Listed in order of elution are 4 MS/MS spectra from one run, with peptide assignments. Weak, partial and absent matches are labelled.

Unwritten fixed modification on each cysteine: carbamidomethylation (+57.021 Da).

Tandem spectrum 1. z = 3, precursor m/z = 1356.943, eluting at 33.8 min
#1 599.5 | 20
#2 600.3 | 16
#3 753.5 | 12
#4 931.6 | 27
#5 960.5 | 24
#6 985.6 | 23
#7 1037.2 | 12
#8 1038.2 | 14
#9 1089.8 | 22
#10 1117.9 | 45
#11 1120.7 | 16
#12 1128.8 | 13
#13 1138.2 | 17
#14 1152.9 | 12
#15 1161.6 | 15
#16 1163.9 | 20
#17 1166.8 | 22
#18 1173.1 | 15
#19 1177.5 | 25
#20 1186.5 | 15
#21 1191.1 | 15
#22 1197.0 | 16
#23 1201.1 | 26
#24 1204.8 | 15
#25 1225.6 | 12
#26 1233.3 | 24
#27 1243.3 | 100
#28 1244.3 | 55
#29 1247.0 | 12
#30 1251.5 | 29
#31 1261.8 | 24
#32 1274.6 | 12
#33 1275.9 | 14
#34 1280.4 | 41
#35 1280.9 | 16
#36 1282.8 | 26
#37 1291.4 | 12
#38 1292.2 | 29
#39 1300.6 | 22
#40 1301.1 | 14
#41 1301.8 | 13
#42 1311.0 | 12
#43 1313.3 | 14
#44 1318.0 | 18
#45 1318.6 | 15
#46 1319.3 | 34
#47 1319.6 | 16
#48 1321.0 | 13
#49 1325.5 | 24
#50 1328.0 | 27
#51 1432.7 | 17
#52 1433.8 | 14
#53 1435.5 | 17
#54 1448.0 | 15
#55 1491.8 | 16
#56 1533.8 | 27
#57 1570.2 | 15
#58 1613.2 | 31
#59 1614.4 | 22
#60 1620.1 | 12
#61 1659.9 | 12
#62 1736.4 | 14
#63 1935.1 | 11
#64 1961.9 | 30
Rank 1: LGKEESAESASSSGTGTTEGEKQQQQSGSTEEQDTFFGK via the M+1 peak (prob. 30%); or LGKEESAESASSSGTGTTEGEKQQ[+0.9840]QQSGSTEEQDTFFGK (prob. 5%); or LGKEESAESASSSGTGTTEGEKQ[+0.9840]QQQSGSTEEQDTFFGK (prob. 5%); or LGKEESAESASSSGTGTTEGEKQQQQ[+0.9840]SGSTEEQDTFFGK (prob. 5%)
Neutral mass: 4067.807 Da (M+1 peak)
Ion assignments (best match):
#1 599.5 | 20 = y5
#2 600.3 | 16 = unassigned
#3 753.5 | 12 = unassigned
#4 931.6 | 27 = b9
#5 960.5 | 24 = unassigned
#6 985.6 | 23 = b10-NH3
#7 1037.2 | 12 = y18++
#8 1038.2 | 14 = unassigned
#9 1089.8 | 22 = unassigned
#10 1117.9 | 45 = b23-H2O++
#11 1120.7 | 16 = unassigned
#12 1128.8 | 13 = unassigned
#13 1138.2 | 17 = unassigned
#14 1152.9 | 12 = unassigned
#15 1161.6 | 15 = unassigned
#16 1163.9 | 20 = unassigned
#17 1166.8 | 22 = unassigned
#18 1173.1 | 15 = unassigned
#19 1177.5 | 25 = unassigned
#20 1186.5 | 15 = unassigned
#21 1191.1 | 15 = unassigned
#22 1197.0 | 16 = unassigned
#23 1201.1 | 26 = unassigned
#24 1204.8 | 15 = unassigned
#25 1225.6 | 12 = unassigned
#26 1233.3 | 24 = unassigned
#27 1243.3 | 100 = unassigned
#28 1244.3 | 55 = unassigned
#29 1247.0 | 12 = unassigned
#30 1251.5 | 29 = unassigned
#31 1261.8 | 24 = unassigned
#32 1274.6 | 12 = unassigned
#33 1275.9 | 14 = unassigned
#34 1280.4 | 41 = unassigned
#35 1280.9 | 16 = unassigned
#36 1282.8 | 26 = unassigned
#37 1291.4 | 12 = unassigned
#38 1292.2 | 29 = unassigned
#39 1300.6 | 22 = unassigned
#40 1301.1 | 14 = unassigned
#41 1301.8 | 13 = unassigned
#42 1311.0 | 12 = unassigned
#43 1313.3 | 14 = unassigned
#44 1318.0 | 18 = unassigned
#45 1318.6 | 15 = b26++
#46 1319.3 | 34 = unassigned
#47 1319.6 | 16 = unassigned
#48 1321.0 | 13 = unassigned
#49 1325.5 | 24 = unassigned
#50 1328.0 | 27 = unassigned
#51 1432.7 | 17 = y13
#52 1433.8 | 14 = y13 isotope
#53 1435.5 | 17 = unassigned
#54 1448.0 | 15 = unassigned
#55 1491.8 | 16 = unassigned
#56 1533.8 | 27 = y29++
#57 1570.2 | 15 = unassigned
#58 1613.2 | 31 = y31++
#59 1614.4 | 22 = unassigned
#60 1620.1 | 12 = unassigned
#61 1659.9 | 12 = unassigned
#62 1736.4 | 14 = unassigned
#63 1935.1 | 11 = unassigned
#64 1961.9 | 30 = unassigned

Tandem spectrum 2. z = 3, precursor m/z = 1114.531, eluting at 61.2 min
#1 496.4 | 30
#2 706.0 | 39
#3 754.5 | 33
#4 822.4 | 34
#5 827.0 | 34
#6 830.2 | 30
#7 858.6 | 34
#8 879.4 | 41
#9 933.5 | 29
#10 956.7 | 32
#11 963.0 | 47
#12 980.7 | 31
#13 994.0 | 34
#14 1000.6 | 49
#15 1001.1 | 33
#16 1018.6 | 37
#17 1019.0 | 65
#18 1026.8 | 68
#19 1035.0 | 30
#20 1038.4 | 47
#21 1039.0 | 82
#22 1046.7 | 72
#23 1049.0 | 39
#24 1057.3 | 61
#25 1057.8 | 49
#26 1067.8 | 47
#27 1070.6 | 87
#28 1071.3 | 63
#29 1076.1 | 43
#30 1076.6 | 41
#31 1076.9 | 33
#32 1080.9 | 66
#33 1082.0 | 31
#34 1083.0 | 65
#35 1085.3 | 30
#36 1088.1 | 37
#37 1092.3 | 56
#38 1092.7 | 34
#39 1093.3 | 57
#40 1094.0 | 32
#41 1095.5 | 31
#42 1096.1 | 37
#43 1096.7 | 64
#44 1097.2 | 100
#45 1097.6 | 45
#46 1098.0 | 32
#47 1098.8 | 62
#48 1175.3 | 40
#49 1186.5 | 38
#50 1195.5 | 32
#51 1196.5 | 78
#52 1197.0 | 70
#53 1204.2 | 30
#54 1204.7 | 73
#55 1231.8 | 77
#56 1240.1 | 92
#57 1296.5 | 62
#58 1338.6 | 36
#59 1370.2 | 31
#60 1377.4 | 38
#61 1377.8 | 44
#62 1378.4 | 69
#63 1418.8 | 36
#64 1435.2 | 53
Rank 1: none found
Neutral mass: 3340.571 Da

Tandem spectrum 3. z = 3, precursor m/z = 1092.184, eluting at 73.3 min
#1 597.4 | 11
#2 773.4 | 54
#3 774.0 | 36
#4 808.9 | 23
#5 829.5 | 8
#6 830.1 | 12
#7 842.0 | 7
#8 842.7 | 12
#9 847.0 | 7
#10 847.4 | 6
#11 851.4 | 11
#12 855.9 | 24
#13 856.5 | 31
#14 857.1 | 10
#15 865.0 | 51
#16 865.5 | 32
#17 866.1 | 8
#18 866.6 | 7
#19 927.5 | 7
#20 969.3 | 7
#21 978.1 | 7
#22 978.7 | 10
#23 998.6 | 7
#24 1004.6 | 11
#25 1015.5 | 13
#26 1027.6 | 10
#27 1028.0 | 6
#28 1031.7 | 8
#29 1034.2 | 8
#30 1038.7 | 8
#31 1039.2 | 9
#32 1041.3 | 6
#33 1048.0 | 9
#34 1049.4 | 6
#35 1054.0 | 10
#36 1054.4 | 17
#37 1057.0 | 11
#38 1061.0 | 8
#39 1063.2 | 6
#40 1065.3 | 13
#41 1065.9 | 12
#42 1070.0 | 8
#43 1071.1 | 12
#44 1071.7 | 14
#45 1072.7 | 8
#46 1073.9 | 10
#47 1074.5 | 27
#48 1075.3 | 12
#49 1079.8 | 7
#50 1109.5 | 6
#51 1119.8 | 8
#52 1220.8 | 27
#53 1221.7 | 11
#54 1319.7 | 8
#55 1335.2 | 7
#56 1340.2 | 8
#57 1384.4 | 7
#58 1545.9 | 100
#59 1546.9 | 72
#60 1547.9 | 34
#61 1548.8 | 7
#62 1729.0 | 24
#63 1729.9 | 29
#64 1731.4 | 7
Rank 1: FQTEGPDHTIFVGDLAPEVTDYMLSDTFK via the M+1 peak (prob. 90%)
Mods: none; Monoisotopic mass: 3272.5224 Da; Neutral mass: 3273.530 Da (M+1 peak)
Ion assignments:
#1 597.4 | 11 = y5
#2 773.4 | 54 = unassigned
#3 774.0 | 36 = unassigned
#4 808.9 | 23 = y14++
#5 829.5 | 8 = b15++
#6 830.1 | 12 = unassigned
#7 842.0 | 7 = unassigned
#8 842.7 | 12 = unassigned
#9 847.0 | 7 = unassigned
#10 847.4 | 6 = unassigned
#11 851.4 | 11 = unassigned
#12 855.9 | 24 = unassigned
#13 856.5 | 31 = unassigned
#14 857.1 | 10 = unassigned
#15 865.0 | 51 = b16++
#16 865.5 | 32 = unassigned
#17 866.1 | 8 = unassigned
#18 866.6 | 7 = unassigned
#19 927.5 | 7 = unassigned
#20 969.3 | 7 = b18-H2O++
#21 978.1 | 7 = b18++
#22 978.7 | 10 = unassigned
#23 998.6 | 7 = unassigned
#24 1004.6 | 11 = y8
#25 1015.5 | 13 = unassigned
#26 1027.6 | 10 = b19++
#27 1028.0 | 6 = unassigned
#28 1031.7 | 8 = unassigned
#29 1034.2 | 8 = unassigned
#30 1038.7 | 8 = unassigned
#31 1039.2 | 9 = unassigned
#32 1041.3 | 6 = unassigned
#33 1048.0 | 9 = unassigned
#34 1049.4 | 6 = unassigned
#35 1054.0 | 10 = unassigned
#36 1054.4 | 17 = unassigned
#37 1057.0 | 11 = unassigned
#38 1061.0 | 8 = unassigned
#39 1063.2 | 6 = unassigned
#40 1065.3 | 13 = unassigned
#41 1065.9 | 12 = unassigned
#42 1070.0 | 8 = unassigned
#43 1071.1 | 12 = unassigned
#44 1071.7 | 14 = unassigned
#45 1072.7 | 8 = unassigned
#46 1073.9 | 10 = unassigned
#47 1074.5 | 27 = y19++
#48 1075.3 | 12 = unassigned
#49 1079.8 | 7 = unassigned
#50 1109.5 | 6 = unassigned
#51 1119.8 | 8 = y9
#52 1220.8 | 27 = y10
#53 1221.7 | 11 = y10 isotope
#54 1319.7 | 8 = y11
#55 1335.2 | 7 = unassigned
#56 1340.2 | 8 = unassigned
#57 1384.4 | 7 = unassigned
#58 1545.9 | 100 = y13
#59 1546.9 | 72 = y13 isotope
#60 1547.9 | 34 = unassigned
#61 1548.8 | 7 = unassigned
#62 1729.0 | 24 = b16
#63 1729.9 | 29 = y15
#64 1731.4 | 7 = unassigned

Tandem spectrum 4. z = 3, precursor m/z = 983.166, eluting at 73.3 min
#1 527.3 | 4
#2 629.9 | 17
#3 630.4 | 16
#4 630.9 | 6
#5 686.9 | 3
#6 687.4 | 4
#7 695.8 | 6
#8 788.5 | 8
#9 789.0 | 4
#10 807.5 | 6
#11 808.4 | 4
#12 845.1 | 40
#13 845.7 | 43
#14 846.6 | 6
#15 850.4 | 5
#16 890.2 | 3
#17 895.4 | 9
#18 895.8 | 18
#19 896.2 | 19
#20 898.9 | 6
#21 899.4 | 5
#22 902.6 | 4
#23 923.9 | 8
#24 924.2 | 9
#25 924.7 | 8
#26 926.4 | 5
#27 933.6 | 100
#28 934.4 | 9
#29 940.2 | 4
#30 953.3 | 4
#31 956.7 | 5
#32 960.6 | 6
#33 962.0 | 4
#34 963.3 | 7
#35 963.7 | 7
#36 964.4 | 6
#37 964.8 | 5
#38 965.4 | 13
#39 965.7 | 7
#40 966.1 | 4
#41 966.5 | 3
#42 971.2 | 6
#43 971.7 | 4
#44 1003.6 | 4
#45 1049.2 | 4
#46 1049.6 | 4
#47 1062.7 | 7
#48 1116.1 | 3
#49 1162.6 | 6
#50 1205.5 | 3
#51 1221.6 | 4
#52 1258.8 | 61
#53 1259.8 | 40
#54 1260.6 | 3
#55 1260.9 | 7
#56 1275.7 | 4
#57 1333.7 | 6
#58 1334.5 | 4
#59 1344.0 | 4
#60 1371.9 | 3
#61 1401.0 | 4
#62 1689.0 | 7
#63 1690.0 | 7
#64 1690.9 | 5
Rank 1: EGQVLCYIEQLGGQIPVESDVSGEIVK via the M+1 peak (prob. 85%)
Mods: only the fixed ones; Monoisotopic mass: 2945.4692 Da; Neutral mass: 2946.476 Da (M+1 peak)
Ion assignments:
#1 527.3 | 4 = b5
#2 629.9 | 17 = y12++
#3 630.4 | 16 = unassigned
#4 630.9 | 6 = unassigned
#5 686.9 | 3 = unassigned
#6 687.4 | 4 = b6
#7 695.8 | 6 = unassigned
#8 788.5 | 8 = b14++
#9 789.0 | 4 = unassigned
#10 807.5 | 6 = y16++
#11 808.4 | 4 = unassigned
#12 845.1 | 40 = b15++
#13 845.7 | 43 = unassigned
#14 846.6 | 6 = unassigned
#15 850.4 | 5 = b7
#16 890.2 | 3 = unassigned
#17 895.4 | 9 = unassigned
#18 895.8 | 18 = unassigned
#19 896.2 | 19 = unassigned
#20 898.9 | 6 = unassigned
#21 899.4 | 5 = unassigned
#22 902.6 | 4 = unassigned
#23 923.9 | 8 = unassigned
#24 924.2 | 9 = unassigned
#25 924.7 | 8 = unassigned
#26 926.4 | 5 = unassigned
#27 933.6 | 100 = y9
#28 934.4 | 9 = unassigned
#29 940.2 | 4 = unassigned
#30 953.3 | 4 = unassigned
#31 956.7 | 5 = unassigned
#32 960.6 | 6 = unassigned
#33 962.0 | 4 = unassigned
#34 963.3 | 7 = unassigned
#35 963.7 | 7 = b8
#36 964.4 | 6 = unassigned
#37 964.8 | 5 = unassigned
#38 965.4 | 13 = unassigned
#39 965.7 | 7 = unassigned
#40 966.1 | 4 = unassigned
#41 966.5 | 3 = unassigned
#42 971.2 | 6 = unassigned
#43 971.7 | 4 = unassigned
#44 1003.6 | 4 = unassigned
#45 1049.2 | 4 = y20++
#46 1049.6 | 4 = unassigned
#47 1062.7 | 7 = y10
#48 1116.1 | 3 = unassigned
#49 1162.6 | 6 = unassigned
#50 1205.5 | 3 = unassigned
#51 1221.6 | 4 = unassigned
#52 1258.8 | 61 = y12
#53 1259.8 | 40 = y12 isotope
#54 1260.6 | 3 = unassigned
#55 1260.9 | 7 = unassigned
#56 1275.7 | 4 = unassigned
#57 1333.7 | 6 = b11
#58 1334.5 | 4 = b11 isotope
#59 1344.0 | 4 = unassigned
#60 1371.9 | 3 = y13
#61 1401.0 | 4 = unassigned
#62 1689.0 | 7 = b15
#63 1690.0 | 7 = b15 isotope
#64 1690.9 | 5 = unassigned

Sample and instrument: Sample: Arabidopsis thaliana. Seedlings grown 12 days on Cu-sufficient or Cu-deficient plates; TST-AGO1 complexes purified on Strep-Tactin XT; short SDS-PAGE, in-gel trypsin digestion, C18 desalting; nanoLC C18 60 min gradient, Orbitrap Fusion positive DDA Top50 with CID ion-trap MS/MS. Experimental condition: strain: Col-0; material: seedlings; time: 12 days growth; extract: Strep-Tactin affinity purification of TST-AGO1 complexes. Protease for the digest: trypsin. Fragment spectra were generated by CID and measured on Orbitrap Fusion. Fragments were measured at unit resolution, so match them within 0.5 m/z.